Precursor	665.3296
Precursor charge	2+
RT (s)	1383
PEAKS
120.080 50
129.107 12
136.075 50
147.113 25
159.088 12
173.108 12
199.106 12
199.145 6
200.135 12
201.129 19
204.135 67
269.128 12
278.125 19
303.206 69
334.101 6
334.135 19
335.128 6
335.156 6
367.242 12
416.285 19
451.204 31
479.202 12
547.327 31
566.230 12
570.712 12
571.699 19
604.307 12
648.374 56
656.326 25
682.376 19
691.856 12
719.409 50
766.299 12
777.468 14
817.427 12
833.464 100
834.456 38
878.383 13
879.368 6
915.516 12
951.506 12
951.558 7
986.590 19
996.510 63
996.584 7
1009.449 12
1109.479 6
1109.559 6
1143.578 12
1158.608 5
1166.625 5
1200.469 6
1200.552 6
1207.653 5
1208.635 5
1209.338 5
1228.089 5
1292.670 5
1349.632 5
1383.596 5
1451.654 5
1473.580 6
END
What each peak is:
120.08 → F immonium
136.08 → Y immonium
147.11 → y1+
204.14 → y2+
303.21 → y3+
334.14 → b3+
416.29 → y4+
547.33 → y5+
648.37 → y6+
656.33 → precursor-H2O++
719.41 → y7+
766.30 → b7-NH3+
833.46 → y8+
996.51 → y9+
1009.45 → b9-H2O+
1109.48 → b10-NH3+
1143.58 → y10+
First choice: EGFYNATMIVGK [secure]
Mods: none | Precursor mass error: +0.9 ppm | Matched intensity: 57% | Backbone bonds with an ion: 10 of 11 | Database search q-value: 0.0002

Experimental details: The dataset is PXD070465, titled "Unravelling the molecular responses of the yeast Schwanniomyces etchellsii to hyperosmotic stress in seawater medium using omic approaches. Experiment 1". Sample details: organism: Schwanniomyces etchellsii; strain: CECT 11406; material: yeast cells. The protein sample was treated with trypsin for digestion. Mass spectrometer used: TripleTOF 6600+.